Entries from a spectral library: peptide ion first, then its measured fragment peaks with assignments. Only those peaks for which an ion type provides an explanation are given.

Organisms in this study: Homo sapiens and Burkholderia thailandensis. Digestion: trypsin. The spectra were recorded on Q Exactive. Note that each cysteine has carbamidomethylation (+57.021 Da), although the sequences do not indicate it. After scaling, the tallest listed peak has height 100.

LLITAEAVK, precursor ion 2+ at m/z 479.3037
-----
102.0550  5 <imm. E>;
129.1020  17 <y1-H2O>;
130.0860  5 <y1-NH3>;
147.1130  11 <y1>;
173.0930  5 <internal-TA>;
199.1810  100 <a2>;
201.0880  6 <internal-AE>;
215.1390  5 <internal-IT>;
227.1760  48 <b2>;
246.1820  6 <y2>;
272.1240  6 <internal-AEA>;
302.1350  4 <internal-TAE>;
317.2180  9 <y3>;
373.1720  14 <internal-TAEA>;
446.2620  5 <y4>;
517.3000  14 <y5>;
618.3460  44 <y6>;
731.4300  77 <y7>;
844.5170  11 <y8>
-----
Confidence in the match: 99%

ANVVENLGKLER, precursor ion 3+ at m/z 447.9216
-----
169.0620  33 <b2-NH3>;
175.1190  34 <y1>;
186.0880  100 <b2>;
415.2480  30 <y7^2>;
417.2460  26 <y3>;
470.7640  38 <y8-H2O^2>;
471.2640  41 <y8-H2O^2 13C>;
479.7700  53 <y8^2>;
529.3040  49 <y9^2>;
578.8410  19 <y10^2>;
579.3410  21 <y10^2 13C>;
602.3620  68 <y5>;
715.4500  20 <y6>;
829.4880  28 <y7>;
958.5320  27 <y8>
-----
Confidence in the match: 99%

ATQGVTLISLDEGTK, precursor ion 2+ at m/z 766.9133
-----
101.0710  29 <imm. Q>;
129.1020  12 <y1-H2O>;
145.0970  9 <a2>;
147.1130  7 <y1>;
155.0820  21 <b2-H2O>;
173.0920  10 <b2>;
186.0870  13 <internal-QG>;
212.1040  7 <internal-TQ-H2O>;
230.1140  9 <internal-TQ>;
283.1400  16 <b3-H2O>;
285.1560  15 <internal-QGV>;
305.1820  14 <y3>;
340.1630  6 <b4-H2O>;
358.1720  30 <b4>;
386.2020  6 <internal-TQGV>;
416.2150  7 <y4-H2O>;
429.2450  17 <a5>;
434.2260  20 <y4>;
439.2290  13 <b5-H2O>;
457.2410  10 <b5>;
540.2780  6 <b6-H2O>;
549.2530  16 <y5>;
558.2910  6 <b6>;
653.3630  10 <b7-H2O>;
662.3340  13 <y6>;
671.8650  17 <y13-H2O^2>;
749.3680  68 <y7>;
862.4520  58 <y8>;
975.5380  31 <y9>;
1076.5850  100 <y10>;
1175.6500  13 <y11>;
1232.6750  38 <y12>
-----
Confidence in the match: 99%

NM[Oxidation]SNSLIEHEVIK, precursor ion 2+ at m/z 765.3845
-----
129.1020  22 <y1-H2O>;
130.0860  19 <y1-NH3>;
147.1130  42 <y1>;
198.0870  20 <b2-CH4SO>;
245.0590  17 <b2-NH3>;
260.1970  33 <y2>;
262.0860  100 <b2>;
267.1090  10 <internal-EH>;
349.1180  11 <b3>;
359.2640  16 <y3>;
488.3070  17 <y4>;
586.2570  9 <b10^2>;
625.3670  30 <y5>;
634.8440  13 <y11^2>;
708.3620  11 <y12^2>;
733.3860  49 <precursor-CH4SO^2>;
754.4090  41 <y6>;
756.3790  10 <precursor-H2O^2>;
756.8740  40 <precursor-NH3^2>;
867.4940  43 <y7>;
980.5800  25 <y8>;
1067.6130  26 <y9>;
1181.6500  24 <y10>;
1268.6880  49 <y11>;
1270.5720  10 <b11>
-----
Confidence in the match: 99%

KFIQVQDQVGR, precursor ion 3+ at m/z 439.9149
-----
101.0710  51 <imm. Q>;
120.0810  13 <imm. F>;
158.0920  12 <y1-NH3>;
175.1190  22 <y1>;
215.1140  14 <y2-NH3>;
228.1340  19 <internal-QV>;
232.1400  69 <y2>;
242.1500  15 <internal-IQ>;
244.0930  24 <internal-QD>;
259.1630  10 <b4^2>;
331.2080  57 <y3>;
341.2180  9 <internal-IQV>;
342.6750  14 <y6-H2O^2>;
343.1700  10 <y6-NH3^2>;
371.2440  12 <b3-H2O>;
389.2580  24 <b3>;
442.2410  36 <y4-NH3>;
459.2680  57 <y4>;
500.2870  31 <b4-NH3>;
517.3140  37 <b4>;
557.2690  10 <y5-NH3>;
574.2940  100 <y5>;
588.3870  10 <a5>;
599.3590  16 <b5-NH3>;
616.3830  25 <b5>;
685.3270  36 <y6-NH3>;
702.3540  27 <y6>
-----
Confidence in the match: 99%